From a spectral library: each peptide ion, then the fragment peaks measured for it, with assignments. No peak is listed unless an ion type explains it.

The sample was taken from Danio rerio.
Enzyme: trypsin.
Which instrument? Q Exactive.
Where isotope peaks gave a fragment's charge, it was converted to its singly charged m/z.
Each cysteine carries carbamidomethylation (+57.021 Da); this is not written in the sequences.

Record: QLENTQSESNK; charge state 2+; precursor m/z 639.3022
(101.071; 11) <a1>
(102.055; 32) <immonium E>
(129.102; 100) <y1-H2O>
(130.086; 40) <y1-NH3>
(147.113; 72) <y1>
(214.155; 77) <a2>
(225.124; 10) <b2-NH3>
(242.150; 30) <b2>
(348.189; 17) <y3>
(353.182; 14) <b3-H2O>
(564.262; 38) <y5>
(907.405; 33) <y8>
(1036.445; 42) <y9>
Confidence: 0.99

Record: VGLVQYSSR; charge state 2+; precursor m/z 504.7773
(101.071; 5) <immonium Q>
(112.087; 3) <immonium R-NH3>
(129.102; 10) <a2>
(136.076; 9) <immonium Y>
(143.118; 5) <internal GL-CO>
(157.097; 19) <b2>
(158.092; 3) <y1-NH3>
(171.113; 8) <internal GL>
(175.118; 11) <y1>
(185.165; 17) <internal LV-CO>
(213.160; 6) <internal LV>
(228.133; 9) <internal VQ>
(242.187; 3) <a3>
(245.124; 1) <y2-NH3>
(262.150; 4) <y2>
(264.133; 1) <internal QY-CO>
(270.181; 46) <b3>
(292.129; 2) <internal QY>
(320.658; 1) <y5^2>
(332.157; 3) <y3-NH3>
(341.219; 1) <internal LVQ>
(341.254; 6) <a4>
(349.183; 14) <y3>
(369.249; 2) <b4>
(370.190; 1) <y6^2>
(495.223; 3) <y4-NH3>
(512.245; 43) <y4>
(622.292; 17) <y5-H2O>
(623.277; 16) <y5-NH3>
(640.304; 100) <y5>
(739.373; 75) <y6>
(852.456; 13) <y7>
(892.447; 4) <y8-NH3>
(909.478; 51) <y8>
Confidence: 0.99

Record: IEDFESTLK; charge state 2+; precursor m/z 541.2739
(102.055; 13) <immonium E>
(120.081; 26) <immonium F>
(129.102; 9) <y1-H2O>
(130.086; 4) <y1-NH3>
(147.112; 18) <y1>
(215.139; 86) <a2>
(235.108; 10) <internal DF-CO>
(243.133; 31) <b2>
(260.196; 9) <y2>
(263.104; 10) <internal DF>
(277.117; 10) <internal FE>
(358.161; 10) <b3>
(361.246; 6) <y3>
(392.144; 9) <internal EDF>
(448.276; 24) <y4>
(521.186; 3) <internal EDFE>
(577.319; 12) <y5>
(724.384; 22) <y6>
(839.413; 100) <y7>
(950.435; 11) <y8-H2O>
(968.450; 64) <y8>
Confidence: 0.99